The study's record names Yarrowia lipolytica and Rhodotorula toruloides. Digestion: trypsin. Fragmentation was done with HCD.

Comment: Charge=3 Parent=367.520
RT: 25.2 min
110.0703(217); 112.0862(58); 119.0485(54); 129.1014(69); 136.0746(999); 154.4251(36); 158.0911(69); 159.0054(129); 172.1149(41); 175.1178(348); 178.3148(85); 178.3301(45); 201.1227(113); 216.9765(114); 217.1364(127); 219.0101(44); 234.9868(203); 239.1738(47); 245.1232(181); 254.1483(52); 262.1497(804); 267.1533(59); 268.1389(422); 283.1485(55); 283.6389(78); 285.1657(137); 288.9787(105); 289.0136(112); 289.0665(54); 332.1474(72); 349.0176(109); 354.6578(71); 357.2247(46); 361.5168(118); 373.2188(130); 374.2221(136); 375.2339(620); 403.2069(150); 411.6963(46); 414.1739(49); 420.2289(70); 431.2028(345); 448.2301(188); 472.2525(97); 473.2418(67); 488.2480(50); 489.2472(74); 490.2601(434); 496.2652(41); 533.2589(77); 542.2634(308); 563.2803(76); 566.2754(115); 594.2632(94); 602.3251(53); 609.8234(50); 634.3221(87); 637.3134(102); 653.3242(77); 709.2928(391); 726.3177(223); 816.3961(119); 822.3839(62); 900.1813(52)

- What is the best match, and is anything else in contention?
  QRYYDISR
Confidence: 99%

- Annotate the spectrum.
  112.0862 → imm. R-NH3
136.0746 → imm. Y
158.0911 → y1-NH3
175.1178 → y1
201.1227 → internal-IS
245.1232 → y2-NH3
262.1497 → y2
267.1533 → b2-H2O
268.1389 → b2-NH3
285.1657 → b2
354.6578 → b5-H2O++
357.2247 → y3-H2O
361.5168 → precursor-H2O+++
375.2339 → y3
431.2028 → b3-NH3
448.2301 → b3
472.2525 → y4-H2O
490.2601 → y4
594.2632 → b4-NH3
653.3242 → y5
709.2928 → b5-NH3
726.3177 → b5

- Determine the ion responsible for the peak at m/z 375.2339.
  The signal at m/z 375.2339 is annotated y3: the last 3 residues (ISR), charge 1+.

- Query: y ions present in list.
  y1, y2, y3, y4 and y5.